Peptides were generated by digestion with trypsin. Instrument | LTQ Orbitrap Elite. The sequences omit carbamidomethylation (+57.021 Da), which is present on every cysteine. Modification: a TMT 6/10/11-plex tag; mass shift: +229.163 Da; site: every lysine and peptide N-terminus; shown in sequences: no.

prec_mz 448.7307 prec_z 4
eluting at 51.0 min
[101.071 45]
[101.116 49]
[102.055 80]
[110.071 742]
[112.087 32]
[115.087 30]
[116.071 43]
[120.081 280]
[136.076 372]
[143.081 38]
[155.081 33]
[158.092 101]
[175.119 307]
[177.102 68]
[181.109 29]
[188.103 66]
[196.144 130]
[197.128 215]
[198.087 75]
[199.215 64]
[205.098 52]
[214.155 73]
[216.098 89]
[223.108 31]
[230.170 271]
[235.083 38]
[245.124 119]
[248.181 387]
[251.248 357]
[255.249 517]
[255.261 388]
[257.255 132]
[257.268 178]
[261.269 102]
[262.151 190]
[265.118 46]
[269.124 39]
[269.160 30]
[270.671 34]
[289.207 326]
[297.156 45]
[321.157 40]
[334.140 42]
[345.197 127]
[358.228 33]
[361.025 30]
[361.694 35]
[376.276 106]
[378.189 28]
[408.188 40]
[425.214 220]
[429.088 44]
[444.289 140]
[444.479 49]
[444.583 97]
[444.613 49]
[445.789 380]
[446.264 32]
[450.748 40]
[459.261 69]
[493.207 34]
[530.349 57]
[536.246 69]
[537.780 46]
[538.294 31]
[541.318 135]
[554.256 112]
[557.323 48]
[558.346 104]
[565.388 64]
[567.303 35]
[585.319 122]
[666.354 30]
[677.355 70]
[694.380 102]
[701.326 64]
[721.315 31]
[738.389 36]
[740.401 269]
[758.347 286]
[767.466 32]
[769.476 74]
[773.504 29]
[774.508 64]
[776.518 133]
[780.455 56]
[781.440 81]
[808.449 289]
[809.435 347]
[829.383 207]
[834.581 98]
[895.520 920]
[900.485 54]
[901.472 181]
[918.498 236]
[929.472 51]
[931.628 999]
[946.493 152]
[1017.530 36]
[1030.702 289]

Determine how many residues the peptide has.
Number of residues: 14.

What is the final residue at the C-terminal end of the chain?
That is arginine (R).

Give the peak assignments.
imm Q = 101.071, imm E = 102.055, imm H = 110.071, imm R-NH3 = 112.087, imm F = 120.081, imm Y = 136.076, y1-NH3 = 158.092, y1 = 175.119, intact tag = 230.170, y2-NH3 = 245.124, y2 = 262.151, int PGN = 269.124, int GFE = 334.140, b1 = 358.228, y3-NH3 = 408.188, y3 = 425.214, a3 = 530.349, y4-H2O = 536.246, b9-NH3 2+ = 537.780, b3-NH3 = 541.318, y4 = 554.256, b3 = 558.346, y5 = 701.326, y6 = 758.347, b6-H2O = 808.449, b6-NH3 = 809.435, y7 = 829.383, b7-NH3 = 946.493, b8-NH3 = 1017.530

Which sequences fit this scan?
* QLSPGNHAGFEYSR (confident)